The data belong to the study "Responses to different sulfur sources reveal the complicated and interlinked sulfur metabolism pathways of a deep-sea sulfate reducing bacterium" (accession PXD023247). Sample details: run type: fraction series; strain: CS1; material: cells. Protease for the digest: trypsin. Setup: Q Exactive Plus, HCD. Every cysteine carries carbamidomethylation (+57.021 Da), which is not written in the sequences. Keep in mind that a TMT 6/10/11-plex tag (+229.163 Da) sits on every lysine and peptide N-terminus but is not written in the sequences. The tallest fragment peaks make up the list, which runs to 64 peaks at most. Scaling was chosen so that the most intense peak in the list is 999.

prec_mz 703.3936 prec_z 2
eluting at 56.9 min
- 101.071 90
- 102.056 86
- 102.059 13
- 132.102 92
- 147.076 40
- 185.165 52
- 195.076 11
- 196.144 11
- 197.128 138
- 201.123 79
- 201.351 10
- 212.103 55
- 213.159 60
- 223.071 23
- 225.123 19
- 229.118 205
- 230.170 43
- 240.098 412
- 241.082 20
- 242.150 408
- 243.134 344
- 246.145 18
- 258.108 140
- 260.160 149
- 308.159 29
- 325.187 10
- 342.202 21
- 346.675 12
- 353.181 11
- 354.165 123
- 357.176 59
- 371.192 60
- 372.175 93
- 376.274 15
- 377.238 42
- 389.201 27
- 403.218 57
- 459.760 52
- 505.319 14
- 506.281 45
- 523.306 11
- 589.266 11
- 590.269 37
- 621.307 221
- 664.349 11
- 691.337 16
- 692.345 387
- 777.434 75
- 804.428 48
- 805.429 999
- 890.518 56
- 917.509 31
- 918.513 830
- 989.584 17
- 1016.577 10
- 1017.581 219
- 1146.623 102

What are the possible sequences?
  FEDALLVEQI (99%)

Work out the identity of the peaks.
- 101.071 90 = Imm-Q
- 102.056 86 = Imm-E
- 102.059 13 = none
- 132.102 92 = y1+
- 147.076 40 = none
- 185.165 52 = internal-LV-CO
- 195.076 11 = none
- 196.144 11 = none
- 197.128 138 = none
- 201.123 79 = internal-VE-CO
- 201.351 10 = none
- 212.103 55 = none
- 213.159 60 = internal-LV
- 223.071 23 = none
- 225.123 19 = none
- 229.118 205 = internal-VE
- 230.170 43 = cleaved tag
- 240.098 412 = internal-EQ-H2O
- 241.082 20 = none
- 242.150 408 = y2-H2O+
- 243.134 344 = y2-NH3+
- 246.145 18 = none
- 258.108 140 = internal-EQ
- 260.160 149 = y2+
- 308.159 29 = none
- 325.187 10 = none
- 342.202 21 = internal-LVE
- 346.675 12 = none
- 353.181 11 = none
- 354.165 123 = none
- 357.176 59 = internal-VEQ
- 371.192 60 = y3-H2O+
- 372.175 93 = y3-NH3+
- 376.274 15 = none
- 377.238 42 = b1+
- 389.201 27 = y3+
- 403.218 57 = none
- 459.760 52 = none
- 505.319 14 = none
- 506.281 45 = b2+
- 523.306 11 = none
- 589.266 11 = none
- 590.269 37 = none
- 621.307 221 = b3+
- 664.349 11 = a4+
- 691.337 16 = none
- 692.345 387 = b4+
- 777.434 75 = a5+
- 804.428 48 = none
- 805.429 999 = b5+
- 890.518 56 = a6+
- 917.509 31 = none
- 918.513 830 = b6+
- 989.584 17 = a7+
- 1016.577 10 = none
- 1017.581 219 = b7+
- 1146.623 102 = b8+

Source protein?
Uncharacterized protein (DQK91_11690, A0A6P1ZI58), residues 86 to 95.

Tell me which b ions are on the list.
b1, b2, b3, b4, b5, b6, b7 and b8.